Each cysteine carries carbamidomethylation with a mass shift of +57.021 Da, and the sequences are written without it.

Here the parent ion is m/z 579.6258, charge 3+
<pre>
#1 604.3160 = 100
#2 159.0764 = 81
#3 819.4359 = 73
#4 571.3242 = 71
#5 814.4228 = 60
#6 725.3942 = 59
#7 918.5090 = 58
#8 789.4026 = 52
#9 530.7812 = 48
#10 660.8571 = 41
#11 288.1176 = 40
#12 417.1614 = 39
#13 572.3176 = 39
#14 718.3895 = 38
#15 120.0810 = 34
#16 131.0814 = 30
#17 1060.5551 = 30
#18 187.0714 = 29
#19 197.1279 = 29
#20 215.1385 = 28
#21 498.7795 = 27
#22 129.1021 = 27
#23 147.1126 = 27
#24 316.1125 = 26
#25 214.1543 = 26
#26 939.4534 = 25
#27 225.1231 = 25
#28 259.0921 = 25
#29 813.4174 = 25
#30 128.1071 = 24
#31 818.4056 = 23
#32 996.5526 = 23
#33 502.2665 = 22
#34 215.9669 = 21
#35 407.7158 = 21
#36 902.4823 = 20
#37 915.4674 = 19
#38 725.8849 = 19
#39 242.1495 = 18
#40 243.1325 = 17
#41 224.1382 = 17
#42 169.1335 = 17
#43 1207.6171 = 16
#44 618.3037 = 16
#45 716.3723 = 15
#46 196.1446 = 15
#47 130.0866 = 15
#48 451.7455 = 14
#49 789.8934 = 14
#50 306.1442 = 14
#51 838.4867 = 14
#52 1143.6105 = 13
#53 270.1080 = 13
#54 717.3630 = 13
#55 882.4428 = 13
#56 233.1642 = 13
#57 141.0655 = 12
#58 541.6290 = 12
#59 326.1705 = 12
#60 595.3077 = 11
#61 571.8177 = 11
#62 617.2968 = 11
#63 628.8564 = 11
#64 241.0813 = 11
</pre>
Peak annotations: 147.1126 y(1), 789.4026 y(7), 902.4823 y(8), 451.7455 y(8)^2, 502.2665 y(9)^2, 1060.5551 y(10), 530.7812 y(10)^2, 1207.6171 y(11), 604.3160 y(11)^2, 660.8571 y(12)^2, 789.8934 y(14)^2, 818.4056 y(15)^2, 159.0764 b(2), 288.1176 b(3), 417.1614 b(4), 129.1021 y(1)-H2O, 130.0866 y(1)-NH3, 838.4867 y(8)-CH4SO, 996.5526 y(10)-CH4SO, 498.7795 y(10)-CH4SO^2, 572.3176 y(11)-CH4SO^2, 595.3077 y(11)-H2O^2, 628.8564 y(12)-CH4SO^2, 716.3723 y(13)-H2O^2, 141.0655 b(2)-H2O, 270.1080 b(3)-H2O, 131.0814 a(2), 306.1442 internal FGT, 316.1125 internal GEE, 120.0810 Imm-F
Possible identities:
#1 TGEEIFGTIGM[Oxidation]RPNAK (99%)
Formula: C74H121N21O25S
Explained intensity: 50%
Backbone bonds with an ion: 10 of 15
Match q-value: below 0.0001
Source protein: Protein arginine N-methyltransferase 1 (Prmt1, Q9JIF0)
Precursor neutral mass: 1735.856 Da
Order not shown by the fragments: G10-A15

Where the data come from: The sample under study is from Mus musculus. Proteins were digested with trypsin. Dissociation method: HCD.